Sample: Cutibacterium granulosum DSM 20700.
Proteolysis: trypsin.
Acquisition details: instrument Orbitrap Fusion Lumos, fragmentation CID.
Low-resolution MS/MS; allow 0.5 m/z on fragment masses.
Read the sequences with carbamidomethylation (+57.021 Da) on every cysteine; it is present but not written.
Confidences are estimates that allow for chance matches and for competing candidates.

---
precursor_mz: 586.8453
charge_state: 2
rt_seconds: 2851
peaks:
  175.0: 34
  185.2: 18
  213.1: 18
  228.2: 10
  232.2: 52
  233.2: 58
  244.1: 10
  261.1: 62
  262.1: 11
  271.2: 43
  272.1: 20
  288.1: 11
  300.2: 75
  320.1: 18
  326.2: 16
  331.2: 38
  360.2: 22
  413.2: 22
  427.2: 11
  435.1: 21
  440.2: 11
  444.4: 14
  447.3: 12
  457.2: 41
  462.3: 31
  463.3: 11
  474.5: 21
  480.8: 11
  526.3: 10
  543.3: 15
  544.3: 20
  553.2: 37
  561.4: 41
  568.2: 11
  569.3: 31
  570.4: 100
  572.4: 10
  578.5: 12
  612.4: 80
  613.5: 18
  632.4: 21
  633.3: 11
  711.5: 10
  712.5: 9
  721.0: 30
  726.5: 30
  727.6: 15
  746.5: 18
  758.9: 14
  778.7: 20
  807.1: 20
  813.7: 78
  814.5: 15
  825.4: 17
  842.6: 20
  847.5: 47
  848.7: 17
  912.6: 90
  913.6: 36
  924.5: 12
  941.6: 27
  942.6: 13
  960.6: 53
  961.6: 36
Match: FLVSNPALVGR, 99%
Modifications: none
Formula: C54H89N15O14
Calculated monoisotopic mass: 1171.6713 Da
Matched intensity: 47%
Cleavages seen: 8 of 10
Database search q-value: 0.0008
Order taken from the database: F1-L2, P6-A7
Identified fragments: 175.0 = y1, 232.2 = y2, 233.2 = a2, 261.1 = b2, 331.2 = y3, 360.2 = b3, 444.4 = y4, 447.3 = b4, 543.3 = b5-H2O, 544.3 = b5-NH3, 561.4 = b5, 612.4 = y6, 613.5 = y6 13C, 711.5 = b7-H2O, 726.5 = y7, 727.6 = y7 13C, 813.7 = y8, 814.5 = y8 13C, 825.4 = b8-NH3, 842.6 = b8, 912.6 = y9, 913.6 = y9 13C, 924.5 = b9-NH3, 941.6 = b9, 942.6 = b9 13C